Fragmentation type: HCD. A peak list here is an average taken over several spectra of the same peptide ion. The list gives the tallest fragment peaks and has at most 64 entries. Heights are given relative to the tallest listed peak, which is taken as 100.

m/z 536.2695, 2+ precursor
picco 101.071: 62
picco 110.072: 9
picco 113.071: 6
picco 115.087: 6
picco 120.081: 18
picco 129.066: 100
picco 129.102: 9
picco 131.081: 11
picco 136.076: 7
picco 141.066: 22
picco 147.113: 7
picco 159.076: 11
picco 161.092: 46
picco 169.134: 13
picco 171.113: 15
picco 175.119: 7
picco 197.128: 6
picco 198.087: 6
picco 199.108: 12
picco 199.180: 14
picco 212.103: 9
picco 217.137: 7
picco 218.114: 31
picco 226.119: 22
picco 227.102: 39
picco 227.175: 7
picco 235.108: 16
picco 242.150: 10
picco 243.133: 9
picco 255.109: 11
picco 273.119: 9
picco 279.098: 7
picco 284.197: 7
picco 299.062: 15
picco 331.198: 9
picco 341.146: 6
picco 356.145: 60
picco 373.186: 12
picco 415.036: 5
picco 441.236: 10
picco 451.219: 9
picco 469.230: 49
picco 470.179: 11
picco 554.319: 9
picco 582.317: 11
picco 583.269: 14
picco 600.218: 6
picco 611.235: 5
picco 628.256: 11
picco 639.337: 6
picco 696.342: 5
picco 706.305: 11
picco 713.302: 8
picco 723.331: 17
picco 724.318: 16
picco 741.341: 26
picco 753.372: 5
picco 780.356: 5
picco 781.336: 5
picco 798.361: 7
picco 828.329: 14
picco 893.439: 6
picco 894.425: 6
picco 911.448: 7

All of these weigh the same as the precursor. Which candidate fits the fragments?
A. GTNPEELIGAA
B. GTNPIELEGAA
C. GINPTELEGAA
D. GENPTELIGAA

Option A. Ion matches (b and y): 8 for A, 5 for B, 4 for C and 6 for D.

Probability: 99%
Assigned peaks:
131.081 → a2
141.066 → b2-H2O
159.076 → b2
161.092 → y2
218.114 → y3
242.150 → int. IGA
255.109 → b3-H2O
273.119 → b3
284.197 → int. LIG
331.198 → y4
341.146 → int. NPE
356.145 → int. PEE
469.230 → int. PEEL
582.317 → int. PEELI
611.235 → b6-NH3
628.256 → b6
639.337 → int. PEELIG
723.331 → b7-H2O
724.318 → b7-NH3
741.341 → b7
893.439 → b9-H2O
894.425 → b9-NH3
911.448 → b9